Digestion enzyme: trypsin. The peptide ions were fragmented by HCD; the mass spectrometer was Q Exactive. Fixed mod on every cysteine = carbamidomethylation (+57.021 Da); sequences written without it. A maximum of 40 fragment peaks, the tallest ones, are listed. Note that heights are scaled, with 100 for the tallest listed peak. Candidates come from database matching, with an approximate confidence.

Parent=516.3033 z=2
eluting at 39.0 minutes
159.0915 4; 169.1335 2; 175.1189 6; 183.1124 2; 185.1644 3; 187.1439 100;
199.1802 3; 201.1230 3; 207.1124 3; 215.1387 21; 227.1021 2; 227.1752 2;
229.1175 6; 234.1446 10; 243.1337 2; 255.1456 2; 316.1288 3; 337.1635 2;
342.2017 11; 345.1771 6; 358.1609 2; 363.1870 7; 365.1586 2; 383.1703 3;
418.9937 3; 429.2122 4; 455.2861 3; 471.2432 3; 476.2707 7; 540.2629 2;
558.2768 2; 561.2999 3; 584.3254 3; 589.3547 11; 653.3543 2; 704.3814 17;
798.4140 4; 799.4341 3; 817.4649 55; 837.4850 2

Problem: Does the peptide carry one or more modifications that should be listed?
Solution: No, there is none to report.

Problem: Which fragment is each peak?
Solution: a2 (187.14) | IL-CO internal (199.18) | LD-CO internal (201.12) | b2 (215.14) | IL internal (227.18) | LD internal (229.12) | y2 (234.14) | LE internal (243.13) | ILD internal (342.20) | y3-H2O (345.18) | y3 (363.19) | ILDL internal (455.29) | DLLE internal (471.24) | y4 (476.27) | y5 (589.35) | y6 (704.38) | y7 (817.46)

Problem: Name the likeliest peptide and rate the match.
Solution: TILDLLESK, 0.99

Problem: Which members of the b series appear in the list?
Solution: b2.

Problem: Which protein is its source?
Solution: Aspartic proteinase A1-like (LOC104216042, A0A1U7VHB7, Nicotiana sylvestris), residues 330 to 338; it is shared, with other genes numbering 2.

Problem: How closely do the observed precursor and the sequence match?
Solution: By calculation the m/z is 516.3028, which means an error of +1.0 ppm.